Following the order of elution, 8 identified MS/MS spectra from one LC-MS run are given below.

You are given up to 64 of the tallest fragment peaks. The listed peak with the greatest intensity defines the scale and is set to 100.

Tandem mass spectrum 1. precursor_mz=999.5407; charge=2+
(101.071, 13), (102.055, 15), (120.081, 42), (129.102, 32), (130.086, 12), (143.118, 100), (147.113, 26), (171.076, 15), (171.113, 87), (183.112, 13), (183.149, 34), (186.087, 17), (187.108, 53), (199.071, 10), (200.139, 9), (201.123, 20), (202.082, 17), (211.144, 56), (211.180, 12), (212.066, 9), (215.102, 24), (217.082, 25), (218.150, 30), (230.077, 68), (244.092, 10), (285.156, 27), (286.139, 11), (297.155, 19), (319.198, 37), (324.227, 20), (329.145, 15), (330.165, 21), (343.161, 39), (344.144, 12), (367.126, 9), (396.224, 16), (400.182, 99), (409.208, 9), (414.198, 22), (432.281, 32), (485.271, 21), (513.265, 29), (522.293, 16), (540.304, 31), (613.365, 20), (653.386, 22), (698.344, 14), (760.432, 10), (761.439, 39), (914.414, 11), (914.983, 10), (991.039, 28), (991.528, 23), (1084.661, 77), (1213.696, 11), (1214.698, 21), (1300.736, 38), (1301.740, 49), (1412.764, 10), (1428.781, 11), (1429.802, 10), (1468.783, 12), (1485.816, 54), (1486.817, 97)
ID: AVNDIGQSEPLISEIITAK
Confidence in the match: 99%
Source protein: non-specific serine/threonine protein kinase (bma-unc-22, A0A0K0JSP5)
Fragment matches: 147.113 is y1 | 218.150 is y2 | 319.198 is y3 | 432.281 is y4 | 761.439 is y7 | 1084.661 is y10 | 1213.696 is y11 | 1300.736 is y12 | 1428.781 is y13 | 1485.816 is y14 | 171.113 is b2 | 285.156 is b3 | 400.182 is b4 | 513.265 is b5 | 698.344 is b7 | 914.414 is b9 | 129.102 is y1-H2O | 130.086 is y1-NH3 | 200.139 is y2-H2O | 201.123 is y2-NH3 | 1468.783 is y14-NH3 | 143.118 is a2 | 485.271 is a5 | 183.149 is int. PL-CO | 186.087 is int. GQ | 199.071 is int. SE-H2O | 202.082 is int. ND-CO | 211.144 is int. PL | 217.082 is int. SE | 230.077 is int. ND | 286.139 is int. DIG | 324.227 is int. PLI | 329.145 is int. VND | 330.165 is int. ISE | 343.161 is int. NDI | 414.198 is int. DIGQ | 540.304 is int. PLISE | 653.386 is int. PLISEI | 101.071 is immonium Q | 102.055 is immonium E | 1301.740 is y12 isotope | 1486.817 is y14 isotope

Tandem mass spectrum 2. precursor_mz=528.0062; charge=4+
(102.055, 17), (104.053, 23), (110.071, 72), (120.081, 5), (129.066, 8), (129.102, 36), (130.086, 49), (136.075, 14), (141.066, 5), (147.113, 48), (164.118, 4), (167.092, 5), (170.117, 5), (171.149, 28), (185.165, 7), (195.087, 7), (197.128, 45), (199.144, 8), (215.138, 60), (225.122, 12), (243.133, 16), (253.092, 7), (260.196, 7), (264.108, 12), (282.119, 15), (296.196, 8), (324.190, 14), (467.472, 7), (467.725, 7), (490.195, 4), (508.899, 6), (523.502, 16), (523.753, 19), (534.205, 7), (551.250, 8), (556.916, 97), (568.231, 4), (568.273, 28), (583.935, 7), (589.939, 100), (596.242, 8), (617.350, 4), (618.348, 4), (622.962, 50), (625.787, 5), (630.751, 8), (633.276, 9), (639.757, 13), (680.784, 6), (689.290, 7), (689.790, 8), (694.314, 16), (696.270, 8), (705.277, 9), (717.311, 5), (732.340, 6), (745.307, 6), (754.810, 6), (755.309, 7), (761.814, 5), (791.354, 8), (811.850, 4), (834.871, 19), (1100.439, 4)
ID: ELVVSGHHDEREEGGSMIK
Confidence in the match: 99%
Source protein: Bm16888 (Bm16888, A0A0H5SQC3)
Fragment matches: 147.113 is y1 | 260.196 is y2 | 568.273 is y10++ | 625.787 is y11++ | 694.314 is y12++ | 508.899 is y13+++ | 791.354 is y14++ | 834.871 is y15++ | 556.916 is y15+++ | 589.939 is y16+++ | 622.962 is y17+++ | 467.472 is y17++++ | 243.133 is b2 | 129.102 is y1-H2O | 130.086 is y1-NH3 | 225.122 is b2-H2O | 324.190 is b3-H2O | 102.055 is a1 | 215.138 is a2 | 523.502 is precursor-H2O++++ | 523.753 is precursor-NH3++++ | 167.092 is int. GH-CO | 171.149 is int. VV-CO | 195.087 is int. GH | 199.144 is int. VV | 253.092 is int. HD | 264.108 is int. SGH-H2O | 282.119 is int. SGH | 104.053 is immonium M | 110.071 is immonium H | 467.725 is y17++++ isotope

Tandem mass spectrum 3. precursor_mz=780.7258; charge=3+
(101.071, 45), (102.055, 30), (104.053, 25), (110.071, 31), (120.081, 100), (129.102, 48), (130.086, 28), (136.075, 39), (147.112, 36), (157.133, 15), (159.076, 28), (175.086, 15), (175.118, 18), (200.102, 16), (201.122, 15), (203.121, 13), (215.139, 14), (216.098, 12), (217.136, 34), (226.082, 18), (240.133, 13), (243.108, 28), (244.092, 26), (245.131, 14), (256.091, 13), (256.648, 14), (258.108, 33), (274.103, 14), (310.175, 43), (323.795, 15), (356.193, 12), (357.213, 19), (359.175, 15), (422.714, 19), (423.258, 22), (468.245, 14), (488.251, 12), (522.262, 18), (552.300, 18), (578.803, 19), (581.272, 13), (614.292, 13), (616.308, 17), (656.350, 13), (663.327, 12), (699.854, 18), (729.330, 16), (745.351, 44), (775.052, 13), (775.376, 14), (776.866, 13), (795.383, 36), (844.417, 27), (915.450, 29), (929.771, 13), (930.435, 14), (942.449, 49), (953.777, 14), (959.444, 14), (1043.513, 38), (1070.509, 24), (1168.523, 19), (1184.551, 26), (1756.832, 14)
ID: KEVMQEVAQLNQFDQELYK
Confidence in the match: 99%
Source protein: serine--tRNA ligase (bma-sars-1, A0A0K0J7L3)
Fragment matches: 147.112 is y1 | 310.175 is y2 | 423.258 is y3 | 552.300 is y4 | 795.383 is y6 | 942.449 is y7 | 1070.509 is y8 | 1184.551 is y9 | 357.213 is b3 | 488.251 is b4 | 616.308 is b5 | 745.351 is b6 | 844.417 is b7 | 422.714 is b7++ | 915.450 is b8 | 1043.513 is b9 | 522.262 is b9++ | 578.803 is b10++ | 699.854 is b12++ | 959.444 is b16++ | 129.102 is y1-H2O | 130.086 is y1-NH3 | 663.327 is y5-NH3 | 240.133 is b2-H2O | 775.052 is precursor-NH3+++ | 200.102 is int. AQ | 216.098 is int. DQ-CO | 243.108 is int. NQ | 244.092 is int. DQ | 258.108 is int. QE | 356.193 is int. QLN | 359.175 is int. VMQ | 101.071 is immonium Q | 102.055 is immonium E | 104.053 is immonium M | 120.081 is immonium F | 136.075 is immonium Y

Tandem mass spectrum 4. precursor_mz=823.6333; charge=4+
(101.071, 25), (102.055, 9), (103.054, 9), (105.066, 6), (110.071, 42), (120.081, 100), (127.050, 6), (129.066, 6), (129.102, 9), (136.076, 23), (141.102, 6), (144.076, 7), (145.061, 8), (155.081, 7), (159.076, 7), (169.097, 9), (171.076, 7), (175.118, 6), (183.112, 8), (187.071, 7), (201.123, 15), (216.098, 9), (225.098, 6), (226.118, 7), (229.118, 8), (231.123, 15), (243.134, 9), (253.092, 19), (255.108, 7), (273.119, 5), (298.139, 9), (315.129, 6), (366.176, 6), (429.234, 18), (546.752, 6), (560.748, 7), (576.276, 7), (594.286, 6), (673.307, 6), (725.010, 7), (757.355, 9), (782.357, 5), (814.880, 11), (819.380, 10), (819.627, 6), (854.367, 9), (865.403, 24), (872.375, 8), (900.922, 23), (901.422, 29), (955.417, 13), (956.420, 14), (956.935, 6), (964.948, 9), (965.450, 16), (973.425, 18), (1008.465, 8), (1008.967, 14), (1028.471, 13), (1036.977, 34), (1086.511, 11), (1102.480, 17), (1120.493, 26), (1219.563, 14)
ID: EVLDHYDTFVGSQATDYGEQLNKHDPAEL
Confidence in the match: 90%
Source protein: Reticulocalbin-3 (Bma-calu-1, A0A4E9ETW3)
Fragment matches: 429.234 is y4 | 814.880 is y14++ | 865.403 is y15++ | 900.922 is y16++ | 964.948 is y17++ | 1008.465 is y18++ | 1036.977 is y19++ | 1086.511 is y20++ | 229.118 is b2 | 594.286 is b5 | 757.355 is b6 | 872.375 is b7 | 973.425 is b8 | 1120.493 is b9 | 560.748 is b9++ | 1219.563 is b10 | 243.134 is y2-H2O | 1028.471 is y19-NH3++ | 576.276 is b5-H2O | 854.367 is b7-H2O | 955.417 is b8-H2O | 1102.480 is b9-H2O | 673.307 is b12-H2O++ | 102.055 is a1 | 201.123 is a2 | 819.380 is precursor-NH3++++ | 127.050 is int. GS-H2O | 141.102 is int. PA-CO | 145.061 is int. GS | 159.076 is int. GE-CO | 169.097 is int. PA | 187.071 is int. GE | 216.098 is int. SQ | 225.098 is int. DH-CO | 253.092 is int. DH | 255.108 is int. GSQ-H2O | 273.119 is int. GSQ | 298.139 is int. PAE | 315.129 is int. GEQ | 366.176 is int. LDH | 101.071 is immonium Q | 110.071 is immonium H | 120.081 is immonium F | 136.076 is immonium Y | 819.627 is precursor-NH3++++ isotope | 901.422 is y16++ isotope | 956.420 is b8-H2O isotope | 965.450 is y17++ isotope | 1008.967 is y18++ isotope

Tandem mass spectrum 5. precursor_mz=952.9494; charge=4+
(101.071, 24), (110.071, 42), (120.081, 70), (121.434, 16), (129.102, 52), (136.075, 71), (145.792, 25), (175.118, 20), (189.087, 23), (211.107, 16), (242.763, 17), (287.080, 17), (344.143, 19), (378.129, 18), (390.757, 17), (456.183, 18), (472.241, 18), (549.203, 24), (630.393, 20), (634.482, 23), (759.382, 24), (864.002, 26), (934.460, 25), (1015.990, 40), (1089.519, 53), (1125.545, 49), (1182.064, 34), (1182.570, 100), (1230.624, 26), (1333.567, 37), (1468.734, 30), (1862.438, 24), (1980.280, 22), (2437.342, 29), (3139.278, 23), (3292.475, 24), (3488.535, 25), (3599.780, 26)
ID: TSVKDEVSQDDEINAFYNGEVTHIDENETQLLR
Confidence in the match: 90%
Fragment matches: 175.118 is y1 | 630.393 is y5 | 1230.624 is y10 | 1468.734 is y12 | 934.460 is y16++ | 1015.990 is y17++ | 1182.064 is y20++ | 189.087 is b2 | 759.382 is b7 | 1089.519 is b10 | 1333.567 is b12 | 344.143 is int. DEV | 472.241 is int. VKDE | 101.071 is immonium Q | 110.071 is immonium H | 120.081 is immonium F | 136.075 is immonium Y

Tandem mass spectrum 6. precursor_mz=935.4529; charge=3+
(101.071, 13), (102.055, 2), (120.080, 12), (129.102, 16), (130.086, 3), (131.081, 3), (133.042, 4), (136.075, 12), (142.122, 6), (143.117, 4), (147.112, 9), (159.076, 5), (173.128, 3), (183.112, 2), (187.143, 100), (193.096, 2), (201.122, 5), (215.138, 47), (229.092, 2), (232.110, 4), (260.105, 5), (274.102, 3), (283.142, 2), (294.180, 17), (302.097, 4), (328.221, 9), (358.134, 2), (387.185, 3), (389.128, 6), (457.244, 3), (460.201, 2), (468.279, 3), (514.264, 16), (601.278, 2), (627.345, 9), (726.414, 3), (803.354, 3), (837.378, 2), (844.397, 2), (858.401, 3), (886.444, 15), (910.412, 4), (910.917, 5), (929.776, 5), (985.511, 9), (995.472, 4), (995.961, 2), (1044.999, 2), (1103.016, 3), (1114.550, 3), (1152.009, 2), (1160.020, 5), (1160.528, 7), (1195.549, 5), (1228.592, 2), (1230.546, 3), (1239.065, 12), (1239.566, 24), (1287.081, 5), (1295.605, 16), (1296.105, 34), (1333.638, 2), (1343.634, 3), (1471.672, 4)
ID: TILSADDVKDFQENNEVC(+57.02)VIGYFK
Confidence in the match: 99%
Source protein: Protein disulfide-isomerase (pdi, A0A1S0S010)
Fragment matches: 147.112 is y1 | 294.180 is y2 | 457.244 is y3 | 514.264 is y4 | 627.345 is y5 | 726.414 is y6 | 886.444 is y7 | 985.511 is y8 | 1114.550 is y9 | 1228.592 is y10 | 1471.672 is y12 | 995.472 is y16++ | 1044.999 is y17++ | 1160.020 is y19++ | 1195.549 is y20++ | 1239.065 is y21++ | 1295.605 is y22++ | 215.138 is b2 | 328.221 is b3 | 1333.638 is b12 | 910.412 is b16++ | 129.102 is y1-H2O | 130.086 is y1-NH3 | 1230.546 is y21-NH3++ | 1287.081 is y22-NH3++ | 1343.634 is y23-NH3++ | 468.279 is b5-H2O | 837.378 is b15-NH3++ | 187.143 is a2 | 929.776 is precursor-NH3+++ | 131.081 is int. SA-CO | 159.076 is int. SA | 173.128 is int. LS-CO | 183.112 is int. LS-H2O | 201.122 is int. LS | 229.092 is int. NN | 232.110 is int. VC(+57.02)-CO | 260.105 is int. VC(+57.02) | 274.102 is int. SAD | 302.097 is int. ADD | 358.134 is int. ENN | 387.185 is int. LSAD | 389.128 is int. SADD | 101.071 is immonium Q | 102.055 is immonium E | 120.080 is immonium F | 133.042 is immonium C(cam) | 136.075 is immonium Y | 910.917 is b16++ isotope | 1160.528 is y19++ isotope | 1239.566 is y21++ isotope | 1296.105 is y22++ isotope

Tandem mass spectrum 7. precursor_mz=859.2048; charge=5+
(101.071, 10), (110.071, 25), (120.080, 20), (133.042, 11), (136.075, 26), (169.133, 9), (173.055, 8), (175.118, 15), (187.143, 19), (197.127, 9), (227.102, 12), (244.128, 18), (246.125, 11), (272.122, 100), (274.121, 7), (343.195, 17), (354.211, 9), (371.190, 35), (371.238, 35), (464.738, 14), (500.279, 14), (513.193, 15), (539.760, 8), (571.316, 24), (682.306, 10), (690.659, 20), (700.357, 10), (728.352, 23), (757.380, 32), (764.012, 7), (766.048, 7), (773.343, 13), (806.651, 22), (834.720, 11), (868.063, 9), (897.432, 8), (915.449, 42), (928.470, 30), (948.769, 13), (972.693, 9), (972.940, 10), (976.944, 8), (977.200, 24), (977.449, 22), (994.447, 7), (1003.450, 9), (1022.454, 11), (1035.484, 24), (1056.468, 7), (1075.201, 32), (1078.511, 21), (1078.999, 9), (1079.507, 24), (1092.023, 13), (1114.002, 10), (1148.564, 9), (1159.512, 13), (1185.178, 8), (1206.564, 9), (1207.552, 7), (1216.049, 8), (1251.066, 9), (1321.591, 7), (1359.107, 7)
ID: GDVVPEGNDLIIHSADHSHAGEYIC(+57.02)IATNQYGTGEAEPVR
Confidence in the match: 90%
Fragment matches: 175.118 is y1 | 371.238 is y3 | 500.279 is y4 | 571.316 is y5 | 700.357 is y6 | 757.380 is y7 | 915.449 is y9 | 1078.511 is y10 | 539.760 is y10++ | 1206.564 is y11 | 173.055 is b2 | 272.122 is b3 | 371.190 is b4 | 1207.552 is b23++ | 354.211 is y3-NH3 | 897.432 is y9-H2O | 1321.591 is y24-H2O++ | 244.128 is a3 | 343.195 is a4 | 169.133 is int. VP-CO | 197.127 is int. VP | 227.102 is int. PE | 246.125 is int. IC(+57.02)-CO | 274.121 is int. IC(+57.02) | 513.193 is int. PEGND | 101.071 is immonium Q | 110.071 is immonium H | 133.042 is immonium C(cam) | 136.075 is immonium Y | 1079.507 is y10 isotope

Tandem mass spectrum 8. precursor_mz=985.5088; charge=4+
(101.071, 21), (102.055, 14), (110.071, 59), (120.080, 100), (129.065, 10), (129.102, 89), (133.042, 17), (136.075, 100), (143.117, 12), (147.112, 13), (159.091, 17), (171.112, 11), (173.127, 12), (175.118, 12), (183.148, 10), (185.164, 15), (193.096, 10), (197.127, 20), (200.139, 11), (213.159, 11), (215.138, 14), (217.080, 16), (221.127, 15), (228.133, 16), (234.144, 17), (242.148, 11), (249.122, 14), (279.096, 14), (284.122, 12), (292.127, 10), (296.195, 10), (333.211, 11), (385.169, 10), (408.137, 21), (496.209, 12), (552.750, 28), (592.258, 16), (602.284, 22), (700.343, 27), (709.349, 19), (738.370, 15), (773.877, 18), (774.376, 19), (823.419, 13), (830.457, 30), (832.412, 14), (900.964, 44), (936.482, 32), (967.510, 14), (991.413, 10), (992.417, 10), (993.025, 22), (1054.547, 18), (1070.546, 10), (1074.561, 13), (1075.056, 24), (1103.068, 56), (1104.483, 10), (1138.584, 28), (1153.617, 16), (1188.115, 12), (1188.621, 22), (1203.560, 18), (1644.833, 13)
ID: SEC(+57.02)TKQEQLVITFVAGYIAGVFC(+57.02)AIVSHPADTIVSK
Confidence in the match: 99%
Source protein: Phosphate carrier protein, mitochondrial (Bm13762, A0A0H5SBT6)
Fragment matches: 147.112 is y1 | 234.144 is y2 | 333.211 is y3 | 830.457 is y8 | 967.510 is y9 | 1054.547 is y10 | 1153.617 is y11 | 1644.833 is y15 | 900.964 is y17++ | 936.482 is y18++ | 993.025 is y19++ | 1074.561 is y20++ | 1103.068 is y21++ | 1138.584 is y22++ | 1188.115 is y23++ | 217.080 is b2 | 991.413 is b8 | 496.209 is b8++ | 1104.483 is b9 | 552.750 is b9++ | 1203.560 is b10 | 602.284 is b10++ | 709.349 is b12++ | 832.412 is b14++ | 129.102 is y1-H2O | 215.138 is y4-NH3++ | 700.343 is b12-H2O++ | 773.877 is b13-H2O++ | 774.376 is b13-NH3++ | 823.419 is b14-H2O++ | 129.065 is int. AG | 143.117 is int. VA-CO | 171.112 is int. VA | 185.164 is int. LV-CO | 213.159 is int. LV | 221.127 is int. TF-CO | 228.133 is int. VAG | 242.148 is int. QL | 249.122 is int. TF | 284.122 is int. PAD | 292.127 is int. AGY | 385.169 is int. PADT | 101.071 is immonium Q | 102.055 is immonium E | 110.071 is immonium H | 120.080 is immonium F | 133.042 is immonium C(cam) | 136.075 is immonium Y | 992.417 is b8 isotope | 1075.056 is y20++ isotope | 1188.621 is y23++ isotope

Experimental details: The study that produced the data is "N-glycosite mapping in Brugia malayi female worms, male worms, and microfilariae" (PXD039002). Species: Brugia malayi. Sample details: material: whole worms; time: adult male; treatment: PNGase F deglycosylation in 18O water; extract: total tryptic peptides (no enrichment). Protease: trypsin. The mass spectrometer was Q Exactive.